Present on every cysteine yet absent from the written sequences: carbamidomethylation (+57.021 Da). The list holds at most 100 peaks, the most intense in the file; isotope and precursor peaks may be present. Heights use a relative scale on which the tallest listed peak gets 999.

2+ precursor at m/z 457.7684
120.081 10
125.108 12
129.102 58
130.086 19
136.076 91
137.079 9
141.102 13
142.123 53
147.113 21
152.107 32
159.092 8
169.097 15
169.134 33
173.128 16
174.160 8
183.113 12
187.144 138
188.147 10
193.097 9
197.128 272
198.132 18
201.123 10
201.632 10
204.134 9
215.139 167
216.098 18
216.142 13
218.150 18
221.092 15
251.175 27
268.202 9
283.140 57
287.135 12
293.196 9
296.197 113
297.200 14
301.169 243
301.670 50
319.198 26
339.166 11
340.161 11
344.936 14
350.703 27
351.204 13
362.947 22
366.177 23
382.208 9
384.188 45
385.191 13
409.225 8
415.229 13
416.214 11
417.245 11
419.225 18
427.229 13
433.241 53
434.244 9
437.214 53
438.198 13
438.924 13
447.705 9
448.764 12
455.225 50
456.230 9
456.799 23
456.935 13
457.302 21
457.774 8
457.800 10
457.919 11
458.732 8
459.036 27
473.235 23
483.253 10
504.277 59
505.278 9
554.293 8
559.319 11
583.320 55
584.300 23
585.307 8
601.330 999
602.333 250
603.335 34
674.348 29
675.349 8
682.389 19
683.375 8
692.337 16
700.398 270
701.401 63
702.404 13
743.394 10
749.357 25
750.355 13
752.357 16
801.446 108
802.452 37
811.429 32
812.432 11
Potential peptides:
1) LTVPANTAK, probability 0.99
Monoisotopic mass: 913.5233 Da
Precursor error: -1.1 ppm
Cleavages seen: 8 of 8
Precursor neutral mass: 913.522 Da
Stretches of unproven order: none
Fragment matches:
129.10	y1-H2O
130.09	y1-NH3
141.10	internal-PA-CO
147.11	y1
169.10	internal-PA
187.14	a2
188.15	a2 M+1
197.13	b2-H2O
198.13	b2-H2O M+1
201.12	y2-NH3
215.14	b2
216.10	internal-NT
216.14	b2 M+1
218.15	y2
283.14	internal-PAN
287.14	internal-ANT
296.20	b3-H2O
297.20	b3-H2O M+1
301.17	y6++
301.67	y6++ M+1
319.20	y3
350.70	y7++
351.20	y7++ M+1
382.21	internal-VPAN
384.19	internal-PANT
385.19	internal-PANT M+1
415.23	y4-H2O
416.21	y4-NH3
433.24	y4
434.24	y4 M+1
448.76	precursor-H2O++
455.23	internal-PANTA
456.23	internal-PANTA M+1
504.28	y5
505.28	y5 M+1
583.32	y6-H2O
584.30	y6-NH3
585.31	y6-NH3 M+1
601.33	y6
602.33	y6 M+1
603.34	y6 M+2
682.39	y7-H2O
683.38	y7-NH3
700.40	y7
701.40	y7 M+1
702.40	y7 M+2
801.45	y8
802.45	y8 M+1

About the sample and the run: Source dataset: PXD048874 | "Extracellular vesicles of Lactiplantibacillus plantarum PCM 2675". The sample: organism: Lactiplantibacillus plantarum; strain: PCM 2675; material: extracellular vesicles; medium: MRS agar. Proteins were proteolysed with trypsin. The mass spectrometer was Q Exactive HF.